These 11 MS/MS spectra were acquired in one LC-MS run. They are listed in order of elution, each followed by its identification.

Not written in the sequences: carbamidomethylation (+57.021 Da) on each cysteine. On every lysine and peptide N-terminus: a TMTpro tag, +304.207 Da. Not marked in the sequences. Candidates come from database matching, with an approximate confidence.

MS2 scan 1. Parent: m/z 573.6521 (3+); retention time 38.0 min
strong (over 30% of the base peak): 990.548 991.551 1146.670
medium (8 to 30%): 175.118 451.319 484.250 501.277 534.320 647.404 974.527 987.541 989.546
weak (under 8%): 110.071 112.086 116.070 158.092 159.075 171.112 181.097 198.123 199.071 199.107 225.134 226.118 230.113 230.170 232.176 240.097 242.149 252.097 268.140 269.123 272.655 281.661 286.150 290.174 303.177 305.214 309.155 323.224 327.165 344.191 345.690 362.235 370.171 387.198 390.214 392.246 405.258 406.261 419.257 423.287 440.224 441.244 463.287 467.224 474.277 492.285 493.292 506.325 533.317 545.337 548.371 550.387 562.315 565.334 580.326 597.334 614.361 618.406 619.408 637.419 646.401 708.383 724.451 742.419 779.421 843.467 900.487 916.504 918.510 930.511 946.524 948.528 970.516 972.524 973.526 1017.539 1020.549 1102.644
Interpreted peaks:
- y1 +K, 451.319
- y2 +V, 550.387
- y3 +S, 637.419
- y4 +S, 724.451
- b1 +S, 392.246
- b2 +T, 493.292
- b3 +S, 580.326
- b4 +Q, 708.383
- b5 +A, 779.421
- y3-H2O, 619.408
- b3-H2O, 562.315
- cleaved tag, 305.214
ID: STSQASESSVK
Estimated probability: 0.90
Alternative assignments: none close
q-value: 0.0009
Order taken from the database: S6-E7
Likely interfering peptide: TQIPTQR, charge 2, m/z 574.34; its peaks: y1 175.118, y2 303.177, y4 501.277, b2 534.320, y5 614.361, b3 647.404, y6 742.419

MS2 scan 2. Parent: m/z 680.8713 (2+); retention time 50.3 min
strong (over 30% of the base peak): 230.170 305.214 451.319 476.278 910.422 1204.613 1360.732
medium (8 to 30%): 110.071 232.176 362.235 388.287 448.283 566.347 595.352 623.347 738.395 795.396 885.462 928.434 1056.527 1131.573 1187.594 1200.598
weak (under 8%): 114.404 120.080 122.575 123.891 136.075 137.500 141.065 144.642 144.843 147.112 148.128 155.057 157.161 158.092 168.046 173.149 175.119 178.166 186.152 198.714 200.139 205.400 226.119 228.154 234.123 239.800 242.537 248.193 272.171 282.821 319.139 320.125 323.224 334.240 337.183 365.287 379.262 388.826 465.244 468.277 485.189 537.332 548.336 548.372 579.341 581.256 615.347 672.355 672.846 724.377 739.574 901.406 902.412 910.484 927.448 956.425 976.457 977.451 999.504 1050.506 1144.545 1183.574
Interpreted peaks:
- y1 +K, 451.319
- y2 +D, 566.347
- y4 +GD, 738.395
- y5 +F, 885.462
- y6 +N, 999.504
- b1 +G, 362.235
- b2 +N, 476.278
- b3 +F, 623.347
- b5 +GD, 795.396
- b6 +D, 910.422
- y2-H2O, 548.336
- a1, 334.240
- a2, 448.283
- a3, 595.352
- precursor-NH3++, 672.355
- precursor, 1360.732
- int NFG, 319.139
- int FGD, 320.125
- immonium F, 120.080
- cleaved tag, 305.214
ID: GNFGDDK
Estimated probability: 0.95
Alternative assignments: none close
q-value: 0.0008
Order taken from the database: G4-D5

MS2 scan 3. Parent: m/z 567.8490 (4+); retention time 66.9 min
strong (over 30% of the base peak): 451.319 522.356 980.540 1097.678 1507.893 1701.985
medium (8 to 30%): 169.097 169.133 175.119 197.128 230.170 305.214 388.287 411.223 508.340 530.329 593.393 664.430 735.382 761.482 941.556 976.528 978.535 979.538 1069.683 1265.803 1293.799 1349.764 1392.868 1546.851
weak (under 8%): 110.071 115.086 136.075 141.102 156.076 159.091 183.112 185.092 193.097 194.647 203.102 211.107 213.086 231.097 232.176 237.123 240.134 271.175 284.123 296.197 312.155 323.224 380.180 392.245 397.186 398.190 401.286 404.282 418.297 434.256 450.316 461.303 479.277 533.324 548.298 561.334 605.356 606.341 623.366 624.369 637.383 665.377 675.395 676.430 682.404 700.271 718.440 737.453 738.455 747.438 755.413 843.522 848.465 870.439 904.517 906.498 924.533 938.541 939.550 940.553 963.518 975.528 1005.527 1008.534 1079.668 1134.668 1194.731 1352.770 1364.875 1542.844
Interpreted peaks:
- y1 +K, 451.319
- y2 +A, 522.356
- y3 +A, 593.393
- y4 +A, 664.430
- y5 +P, 761.482
- b1 +S, 392.245
- b2 +S, 479.277
- b4 +SV, 665.377
- b5 +K, 1097.678
- b6 +P, 1194.731
- b7 +V, 1293.799
- b8 +V, 1392.868
- b9 +D, 1507.893
- y11-NH3++, 843.522
- b3-H2O, 548.298
- b5-H2O, 1079.668
- a4, 637.383
- a5, 1069.683
- a7, 1265.803
- a8, 1364.875
- int PAA, 240.134
- int DPA, 284.123
- int PVV, 296.197
- int VDP, 312.155
- int PVVD, 411.223
- cleaved tag, 305.214
ID: SSSVKPVVDPAAAK
Estimated probability: 0.99
Alternative assignments: none close
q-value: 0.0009
Order taken from the database: S3-V4

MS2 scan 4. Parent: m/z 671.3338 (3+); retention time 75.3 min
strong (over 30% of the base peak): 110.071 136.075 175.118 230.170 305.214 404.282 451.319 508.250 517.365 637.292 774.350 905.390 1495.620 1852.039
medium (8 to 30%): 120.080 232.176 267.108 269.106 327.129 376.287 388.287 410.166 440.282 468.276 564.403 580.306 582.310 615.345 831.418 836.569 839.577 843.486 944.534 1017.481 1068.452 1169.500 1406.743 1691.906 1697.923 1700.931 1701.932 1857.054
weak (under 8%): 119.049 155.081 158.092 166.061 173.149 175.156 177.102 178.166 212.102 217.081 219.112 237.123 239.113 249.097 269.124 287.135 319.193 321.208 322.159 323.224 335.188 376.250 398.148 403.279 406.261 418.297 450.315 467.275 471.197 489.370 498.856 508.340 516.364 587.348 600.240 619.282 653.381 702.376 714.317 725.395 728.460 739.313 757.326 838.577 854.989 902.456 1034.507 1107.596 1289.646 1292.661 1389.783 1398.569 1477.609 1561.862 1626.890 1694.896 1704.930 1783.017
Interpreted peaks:
- y1 +R, 175.118
- y4 +GFE, 508.250
- y5 +E, 637.292
- y6 +H, 774.350
- y7 +M, 905.390
- y8 +Y, 1068.452
- y9 +T, 1169.500
- y12 +GGD, 1398.569
- y13 +P, 1495.620
- b1 +V, 404.282
- b2 +L, 517.365
- b5 +PGG, 728.460
- b6 +D, 843.486
- b7 +T, 944.534
- b8 +Y, 1107.596
- y1-NH3, 158.092
- y2-NH3, 287.135
- y5-H2O, 619.282
- y6-NH3, 757.326
- y13-H2O, 1477.609
- y13-H2O++, 739.313
- a1, 376.287
- a2, 489.370
- int PG, 155.081
- int PGG, 212.102
- int DT, 217.081
- int HE-CO, 239.113
- int HE-H2O, 249.097
- int HE, 267.108
- int MH, 269.106
- int PGGD, 327.129
- int MHE, 398.148
- int HEGF, 471.197
- immonium H, 110.071
- immonium F, 120.080
- immonium Y, 136.075
- cleaved tag, 305.214
ID: VLPGGDTYMHEGFER
Estimated probability: 0.99
Alternative assignments: none close
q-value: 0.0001
Order taken from the database: G12-E14
Likely interfering peptide: YFSEADKIK, charge 3, m/z 671.73; its peaks: y1 451.319, y2 564.403, b2 615.345, b3 702.376, b4 831.418, b5 902.456, b6 1017.481

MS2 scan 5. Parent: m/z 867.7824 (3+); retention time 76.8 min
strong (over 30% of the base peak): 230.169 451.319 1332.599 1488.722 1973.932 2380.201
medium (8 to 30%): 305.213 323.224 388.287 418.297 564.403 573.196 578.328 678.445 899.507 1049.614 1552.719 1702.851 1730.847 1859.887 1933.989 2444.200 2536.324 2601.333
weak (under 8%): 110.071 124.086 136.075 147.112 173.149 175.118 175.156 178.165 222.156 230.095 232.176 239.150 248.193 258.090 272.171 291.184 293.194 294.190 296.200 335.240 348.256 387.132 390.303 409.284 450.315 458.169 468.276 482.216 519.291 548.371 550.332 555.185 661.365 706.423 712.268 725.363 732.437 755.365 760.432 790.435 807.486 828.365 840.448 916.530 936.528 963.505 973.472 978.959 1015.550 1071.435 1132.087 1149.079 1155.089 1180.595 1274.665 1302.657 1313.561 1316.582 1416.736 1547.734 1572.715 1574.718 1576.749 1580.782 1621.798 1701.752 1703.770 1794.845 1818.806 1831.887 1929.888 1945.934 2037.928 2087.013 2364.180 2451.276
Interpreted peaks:
- y1 +K, 451.319
- y2 +I, 564.403
- y3 +N, 678.445
- y4 +E, 807.486
- y5 +E, 936.528
- y6 +L, 1049.614
- y11, 1621.798
- b1 +L, 418.297
- b2 +C, 578.328
- b3 +M[Oxidation], 725.363
- b10, 1552.719
- b12 +LE, 1794.845
- b14 +EN, 2037.928
- b3-CH4SO, 661.365
- b4-CH4SO, 760.432
- b5-CH4SO, 916.530
- b5-NH3, 963.505
- b8-CH4SO, 1302.657
- b10-CH4SO, 1488.722
- b12-CH4SO, 1730.847
- b13-CH4SO, 1859.887
- b14-CH4SO, 1973.932
- b15-CH4SO, 2087.013
- a1, 390.303
- a2, 550.332
- precursor, 2601.333
- cleaved tag, 305.213
ID: LCM[Oxidation]VRPCEADLEENIK
Estimated probability: 0.99
Alternative assignments: none close
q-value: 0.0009
Order taken from the database: V4-R5, P6-D10

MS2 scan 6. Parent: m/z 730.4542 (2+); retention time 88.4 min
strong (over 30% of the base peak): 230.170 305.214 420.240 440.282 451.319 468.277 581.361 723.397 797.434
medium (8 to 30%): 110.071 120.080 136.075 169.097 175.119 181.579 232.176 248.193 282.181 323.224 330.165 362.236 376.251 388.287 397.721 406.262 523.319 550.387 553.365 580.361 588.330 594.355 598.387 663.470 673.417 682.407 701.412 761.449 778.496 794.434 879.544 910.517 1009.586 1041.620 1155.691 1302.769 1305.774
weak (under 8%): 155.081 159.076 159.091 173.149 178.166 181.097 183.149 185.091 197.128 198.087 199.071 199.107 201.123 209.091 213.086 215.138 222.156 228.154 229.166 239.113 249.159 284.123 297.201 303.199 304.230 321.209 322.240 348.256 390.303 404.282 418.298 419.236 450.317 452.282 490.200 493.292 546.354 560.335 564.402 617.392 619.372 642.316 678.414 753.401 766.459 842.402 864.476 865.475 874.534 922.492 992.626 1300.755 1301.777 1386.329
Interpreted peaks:
- y1 +K, 451.319
- y2 +V, 550.387
- y3 +I, 663.470
- y4 +D, 778.496
- y5 +T, 879.544
- y6 +I, 992.626
- b1 +Y, 468.277
- b2 +I, 581.361
- b3 +T, 682.407
- b4 +D, 797.434
- b5 +I, 910.517
- b6 +V, 1009.586
- a2, 553.365
- int ITD, 330.165
- immonium Y, 136.075
- cleaved tag, 305.214
ID: YITDIVK
Estimated probability: 0.99
Alternative assignments: none close
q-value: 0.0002
Order taken from the database: none
Likely interfering peptide: AFAEAAGSAETLSVEK, charge 3, m/z 730.40; its peaks: b2 523.319, y2 580.361, b3 594.355, b4 723.397, y4 766.459, b5 794.434, b6 865.475, b7 922.492

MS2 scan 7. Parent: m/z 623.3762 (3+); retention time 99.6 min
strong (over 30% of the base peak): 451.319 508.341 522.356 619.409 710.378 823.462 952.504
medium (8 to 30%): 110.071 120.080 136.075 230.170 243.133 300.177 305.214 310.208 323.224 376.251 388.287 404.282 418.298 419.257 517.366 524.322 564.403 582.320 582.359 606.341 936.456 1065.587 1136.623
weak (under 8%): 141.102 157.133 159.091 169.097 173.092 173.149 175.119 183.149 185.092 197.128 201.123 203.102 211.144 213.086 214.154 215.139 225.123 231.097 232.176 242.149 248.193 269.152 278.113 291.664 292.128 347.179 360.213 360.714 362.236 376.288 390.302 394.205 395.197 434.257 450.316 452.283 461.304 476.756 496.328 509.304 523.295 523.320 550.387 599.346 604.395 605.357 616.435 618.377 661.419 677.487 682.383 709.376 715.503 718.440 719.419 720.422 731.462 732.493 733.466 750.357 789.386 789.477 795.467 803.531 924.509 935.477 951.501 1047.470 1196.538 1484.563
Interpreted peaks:
- y1 +K, 451.319
- y2 +A, 522.356
- y3 +P, 619.409
- y3++, 310.208
- y4 +L, 732.493
- y5 +A, 803.531
- b1 +N, 419.257
- b2 +Y, 582.320
- b3 +Q, 710.378
- b4 +L, 823.462
- b5 +E, 952.504
- b6 +L, 1065.587
- b7 +A, 1136.623
- b5-NH3, 935.477
- a3, 682.383
- a4, 795.467
- a5, 924.509
- int PA-CO, 141.102
- int PA, 169.097
- int LP-CO, 183.149
- int LP, 211.144
- int QL-CO, 214.154
- int LE-CO, 215.139
- int LE-H2O, 225.123
- int QL, 242.149
- int LE, 243.133
- int YQ, 292.128
- immonium Y, 136.075
- cleaved tag, 305.214
ID: NYQLELALPAK
Estimated probability: 0.99
Alternative assignments: none close
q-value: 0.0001
Order taken from the database: none

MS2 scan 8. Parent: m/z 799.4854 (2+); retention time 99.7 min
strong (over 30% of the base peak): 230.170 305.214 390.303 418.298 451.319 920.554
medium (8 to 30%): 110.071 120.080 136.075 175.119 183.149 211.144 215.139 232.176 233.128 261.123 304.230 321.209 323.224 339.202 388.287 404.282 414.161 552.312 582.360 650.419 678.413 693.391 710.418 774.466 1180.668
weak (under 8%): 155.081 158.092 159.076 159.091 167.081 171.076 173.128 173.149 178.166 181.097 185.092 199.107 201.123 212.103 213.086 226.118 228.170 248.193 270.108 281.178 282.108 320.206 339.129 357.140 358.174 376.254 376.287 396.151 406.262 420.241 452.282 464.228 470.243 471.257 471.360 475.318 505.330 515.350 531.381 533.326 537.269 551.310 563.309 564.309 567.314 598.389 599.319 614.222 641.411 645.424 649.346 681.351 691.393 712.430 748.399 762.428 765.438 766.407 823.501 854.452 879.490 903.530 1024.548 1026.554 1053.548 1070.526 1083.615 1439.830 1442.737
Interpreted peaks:
- y1 +K, 451.319
- y2 +M, 582.360
- y3 +Q, 710.418
- y4 +L, 823.501
- y5 +P, 920.554
- y6 +Y, 1083.615
- y7 +P, 1180.668
- b1 +L, 418.298
- b2 +P, 515.350
- b3 +Y, 678.413
- y3-NH3, 693.391
- y5-NH3, 903.530
- a1, 390.303
- a3, 650.419
- int PLQ, 339.202
- int PYP, 358.174
- int PLQM, 470.243
- int PYPL, 471.257
- int PYPLQ, 599.319
- immonium Y, 136.075
- cleaved tag, 305.214
ID: LPYPLQMK
Estimated probability: 0.99
Alternative assignments: none close
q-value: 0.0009
Order taken from the database: none

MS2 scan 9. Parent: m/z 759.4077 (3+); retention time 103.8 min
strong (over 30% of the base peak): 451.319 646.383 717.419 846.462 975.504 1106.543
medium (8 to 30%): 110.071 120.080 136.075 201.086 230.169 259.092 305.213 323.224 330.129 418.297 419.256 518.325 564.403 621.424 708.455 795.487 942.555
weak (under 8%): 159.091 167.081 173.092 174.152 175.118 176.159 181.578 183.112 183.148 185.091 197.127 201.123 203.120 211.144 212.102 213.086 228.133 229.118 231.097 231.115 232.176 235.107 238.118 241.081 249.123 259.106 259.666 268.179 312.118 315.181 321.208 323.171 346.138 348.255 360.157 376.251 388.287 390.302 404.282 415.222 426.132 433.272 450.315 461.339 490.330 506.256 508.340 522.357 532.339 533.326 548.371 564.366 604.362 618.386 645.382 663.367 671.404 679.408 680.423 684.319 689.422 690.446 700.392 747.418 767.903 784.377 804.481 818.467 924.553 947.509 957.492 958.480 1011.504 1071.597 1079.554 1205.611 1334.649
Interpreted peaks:
- y1 +K, 451.319
- y2 +L, 564.403
- y3 +G, 621.424
- y4 +S, 708.455
- y5 +S, 795.487
- y6 +F, 942.555
- y7 +E, 1071.597
- b1 +N, 419.256
- b2 +V, 518.325
- b3 +Q, 646.383
- b4 +A, 717.419
- b5 +E, 846.462
- b6 +E, 975.504
- b7 +M, 1106.543
- b8 +V, 1205.611
- b9 +E, 1334.649
- y4-H2O, 690.446
- y6-H2O, 924.553
- b4-NH3, 700.392
- b6-H2O, 957.492
- b6-NH3, 958.480
- a2, 490.330
- a3, 618.386
- a4, 689.422
- a5, 818.467
- a6, 947.509
- int AE-CO, 173.092
- int AE, 201.086
- int VE-CO, 201.123
- int MV-CO, 203.120
- int VQ, 228.133
- int VE, 229.118
- int EE-CO, 231.097
- int MV, 231.115
- int FS, 235.107
- int EE-H2O, 241.081
- int EE, 259.092
- int AEE-H2O, 312.118
- int AEE, 330.129
- int EMV, 360.157
- immonium F, 120.080
- cleaved tag, 305.213
ID: NVQAEEMVEFSSGLK
Estimated probability: 0.99
Alternative assignments: none close
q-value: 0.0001
Order taken from the database: none

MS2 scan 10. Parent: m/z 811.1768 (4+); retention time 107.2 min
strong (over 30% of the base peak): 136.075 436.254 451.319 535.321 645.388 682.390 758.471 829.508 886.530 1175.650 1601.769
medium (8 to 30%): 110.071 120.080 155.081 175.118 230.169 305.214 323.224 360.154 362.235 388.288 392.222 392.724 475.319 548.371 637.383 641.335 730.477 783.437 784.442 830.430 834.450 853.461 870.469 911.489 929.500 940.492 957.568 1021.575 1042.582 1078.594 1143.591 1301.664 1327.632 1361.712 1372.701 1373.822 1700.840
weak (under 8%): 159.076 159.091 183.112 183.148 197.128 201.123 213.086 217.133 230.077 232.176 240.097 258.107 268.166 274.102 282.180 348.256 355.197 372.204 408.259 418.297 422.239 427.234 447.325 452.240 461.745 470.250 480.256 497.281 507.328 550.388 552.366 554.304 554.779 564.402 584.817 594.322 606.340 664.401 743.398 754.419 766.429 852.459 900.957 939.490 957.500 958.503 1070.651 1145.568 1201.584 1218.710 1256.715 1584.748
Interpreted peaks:
- y1 +K, 451.319
- y3 +GE, 637.383
- y7, 1143.591
- b3 +ETA, 606.340
- b4 +H, 743.398
- b4++, 372.204
- b5 +S, 830.430
- b6 +V, 929.500
- b7 +L, 1042.582
- b10 +GSD, 1301.664
- b11 +A, 1372.701
- b13 +ND, 1601.769
- b14 +V, 1700.840
- b6-H2O, 911.489
- b9-H2O++, 584.817
- b13-NH3, 1584.748
- int SDA, 274.102
- int PFD, 360.154
- immonium H, 110.071
- immonium F, 120.080
- cleaved tag, 305.214
ID: ETAHSVLGSDANDVVVTVPFDFGEK
Estimated probability: 0.99
Alternative assignments: none close
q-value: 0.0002
Order taken from the database: E1-A3, G8-D10, N12-D13, V15-V18, P19-F22, G23-E24

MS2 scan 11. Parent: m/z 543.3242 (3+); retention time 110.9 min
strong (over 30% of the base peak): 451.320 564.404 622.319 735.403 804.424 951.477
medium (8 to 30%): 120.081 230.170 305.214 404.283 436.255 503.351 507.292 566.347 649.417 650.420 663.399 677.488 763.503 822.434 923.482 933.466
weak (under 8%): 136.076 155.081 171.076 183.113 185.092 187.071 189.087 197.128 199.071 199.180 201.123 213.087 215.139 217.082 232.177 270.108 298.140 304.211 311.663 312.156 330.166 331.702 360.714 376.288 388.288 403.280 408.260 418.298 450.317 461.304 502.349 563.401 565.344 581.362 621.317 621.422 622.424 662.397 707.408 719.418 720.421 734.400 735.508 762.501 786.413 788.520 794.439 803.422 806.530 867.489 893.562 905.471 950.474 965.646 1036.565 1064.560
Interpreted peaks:
- y1 +K, 451.320
- y2 +L, 564.404
- y3 +L, 677.488
- y4 +E, 806.530
- y5 +S, 893.562
- b1 +M, 436.255
- b2 +A, 507.292
- b3 +D, 622.319
- b4 +L, 735.403
- b5 +S, 822.434
- b6 +E, 951.477
- b7 +L, 1064.560
- y4-H2O, 788.520
- b5-H2O, 804.424
- b6-H2O, 933.466
- a1, 408.260
- a4, 707.408
- a5, 794.439
- a6, 923.482
- a7, 1036.565
- int LS-H2O, 183.113
- int AD, 187.071
- int SE-CO, 189.087
- int SE-H2O, 199.071
- int LS, 201.123
- int SE, 217.082
- int LSE-H2O, 312.156
- int LSE, 330.166
- cleaved tag, 305.214
ID: MADLSELLK
Estimated probability: 0.99
Alternative assignments: none close
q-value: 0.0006
Order taken from the database: none
Likely interfering peptide: VVFIFGPDK, charge 3, m/z 544.00; its peaks: b2 503.351, y2 566.347, b3 650.420, y3 663.399, y4 720.421, b4 763.503, y5 867.489

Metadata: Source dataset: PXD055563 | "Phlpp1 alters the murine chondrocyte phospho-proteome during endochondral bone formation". Biological source: Mus musculus. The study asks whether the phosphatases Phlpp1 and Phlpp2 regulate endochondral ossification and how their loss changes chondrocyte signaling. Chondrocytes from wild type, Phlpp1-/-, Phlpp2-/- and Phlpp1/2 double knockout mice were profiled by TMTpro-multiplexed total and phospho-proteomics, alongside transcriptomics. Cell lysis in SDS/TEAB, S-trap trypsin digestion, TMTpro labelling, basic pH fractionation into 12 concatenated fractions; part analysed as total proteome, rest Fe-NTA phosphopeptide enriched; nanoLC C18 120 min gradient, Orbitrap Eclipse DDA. Experimental condition: material: chondrocytes; extract: total protein (unenriched); fraction: 12. Digestion was done with trypsin.